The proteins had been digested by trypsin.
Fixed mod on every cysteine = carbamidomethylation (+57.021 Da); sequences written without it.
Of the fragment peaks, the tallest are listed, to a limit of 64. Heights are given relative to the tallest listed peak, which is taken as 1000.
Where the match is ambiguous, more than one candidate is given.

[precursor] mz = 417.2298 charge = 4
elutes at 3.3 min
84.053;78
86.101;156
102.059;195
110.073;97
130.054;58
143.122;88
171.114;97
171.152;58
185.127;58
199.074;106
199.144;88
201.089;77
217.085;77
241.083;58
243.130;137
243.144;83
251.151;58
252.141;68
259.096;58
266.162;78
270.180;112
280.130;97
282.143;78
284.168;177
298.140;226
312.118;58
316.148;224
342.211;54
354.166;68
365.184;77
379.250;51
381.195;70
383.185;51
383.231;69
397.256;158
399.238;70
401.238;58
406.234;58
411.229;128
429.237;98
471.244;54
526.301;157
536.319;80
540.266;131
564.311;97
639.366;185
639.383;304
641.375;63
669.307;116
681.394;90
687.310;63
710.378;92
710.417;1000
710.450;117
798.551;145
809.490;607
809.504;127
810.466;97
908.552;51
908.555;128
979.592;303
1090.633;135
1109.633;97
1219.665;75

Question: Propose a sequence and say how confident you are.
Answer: ESVLEEAVVALELHK, probability 90%

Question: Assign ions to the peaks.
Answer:
imm(H): 110.073
int AV: 171.114
int AL: 185.127
b(2)-H2O+: 199.074
int VV: 199.144
int EA: 201.089
b(2)+: 217.085
int LH: 251.151
y(2)-H2O+: 266.162
int AVV: 270.180
y(2)+: 284.168
b(3)-H2O+: 298.140
b(3)+: 316.148
y(3)+: 397.256
a(4)+: 401.238
b(4)-H2O+: 411.229
b(4)+: 429.237
int VLEE: 471.244
y(4)+: 526.301
b(5)-H2O+: 540.266
y(5)+: 639.383
b(6)-H2O+: 669.307
b(6)+: 687.310
y(6)+: 710.417
y(7)+: 809.490
y(8)+: 908.555
y(9)+: 979.592
y(10)-H2O+: 1090.633
y(11)-H2O+: 1219.665

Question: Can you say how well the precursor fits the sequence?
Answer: Calc. m/z 417.2319, error -5.0 ppm.